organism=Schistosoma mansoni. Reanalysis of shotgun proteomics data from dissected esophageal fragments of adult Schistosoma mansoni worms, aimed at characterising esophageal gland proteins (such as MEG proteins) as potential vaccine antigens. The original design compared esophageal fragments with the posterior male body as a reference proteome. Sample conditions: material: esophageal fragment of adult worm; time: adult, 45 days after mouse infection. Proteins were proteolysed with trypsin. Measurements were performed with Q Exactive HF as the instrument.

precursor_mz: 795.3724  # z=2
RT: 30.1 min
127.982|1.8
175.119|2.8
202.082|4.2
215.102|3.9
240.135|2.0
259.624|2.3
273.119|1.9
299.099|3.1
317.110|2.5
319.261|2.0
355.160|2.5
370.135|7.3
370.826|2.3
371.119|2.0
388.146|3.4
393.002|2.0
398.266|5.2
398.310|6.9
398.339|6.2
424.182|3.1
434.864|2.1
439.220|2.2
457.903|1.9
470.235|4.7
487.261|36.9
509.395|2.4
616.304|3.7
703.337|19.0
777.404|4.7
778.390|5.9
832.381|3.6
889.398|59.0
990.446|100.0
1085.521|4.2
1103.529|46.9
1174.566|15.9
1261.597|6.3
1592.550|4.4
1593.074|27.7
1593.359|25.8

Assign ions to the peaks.
175.119 = y1; 487.261 = y4; 616.304 = y5; 703.337 = y6; 832.381 = y7; 889.398 = y8; 990.446 = y9; 1103.529 = y10; 1174.566 = y11; 1261.597 = y12; 215.102 = b2; 470.235 = y4-NH3; 1085.521 = y10-H2O; 202.082 = internal-NS; 273.119 = internal-NSA; 299.099 = internal-DNS-H2O; 317.110 = internal-DNS; 355.160 = internal-EPQ; 388.146 = internal-DNSA

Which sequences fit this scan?
VDNSALTGESEPQSR
Reliability: secure, 99%

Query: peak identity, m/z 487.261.
Ion y4 is the peak at m/z 487.261: the last 4 residues (PQSR), charge 1+.

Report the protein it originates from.
Sodium/potassium-transporting ATPase subunit alpha (A0A3Q0KLP2), residues 209 to 223 (not unique: other genes encoding it, 2).

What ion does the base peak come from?
The ion y9 accounts for m/z 990.446: the last 9 residues (TGESEPQSR), charge 1+.